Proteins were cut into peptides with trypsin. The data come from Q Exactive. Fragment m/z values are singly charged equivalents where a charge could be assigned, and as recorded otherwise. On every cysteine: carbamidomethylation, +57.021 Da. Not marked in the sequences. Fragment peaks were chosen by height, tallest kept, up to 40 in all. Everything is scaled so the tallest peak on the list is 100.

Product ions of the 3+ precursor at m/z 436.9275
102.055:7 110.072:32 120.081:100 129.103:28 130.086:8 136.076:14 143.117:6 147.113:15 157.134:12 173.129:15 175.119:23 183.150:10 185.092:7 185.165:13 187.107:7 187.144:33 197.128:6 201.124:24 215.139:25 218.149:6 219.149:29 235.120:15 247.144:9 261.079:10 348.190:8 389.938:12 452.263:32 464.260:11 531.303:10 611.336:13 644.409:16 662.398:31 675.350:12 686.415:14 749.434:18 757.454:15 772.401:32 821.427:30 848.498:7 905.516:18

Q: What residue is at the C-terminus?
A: Lysine [K].

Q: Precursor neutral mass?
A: Result 1307.761 Da; calc: (m/z − 1.00728) × 3.

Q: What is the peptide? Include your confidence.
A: {"FVTLVSPLPHAK": 0.99}

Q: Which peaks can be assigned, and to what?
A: {"147.113": "y1", "218.149": "y2", "452.263": "y4", "662.398": "y6", "749.434": "y7", "848.498": "y8", "247.144": "b2", "348.190": "b3", "129.103": "y1-H2O", "130.086": "y1-NH3", "201.124": "y2-NH3", "219.149": "a2", "185.092": "internal-SP", "187.107": "internal-VS", "187.144": "internal-TL-CO", "197.128": "internal-TL-H2O", "215.139": "internal-TL", "235.120": "internal-PH", "110.072": "imm H", "120.081": "imm F"}

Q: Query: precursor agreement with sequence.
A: The calculated m/z comes out at 436.9273, for an error of +0.4 ppm.

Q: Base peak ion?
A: The peak at m/z 120.081 belongs to imm F, i.e. the immonium ion of phenylalanine.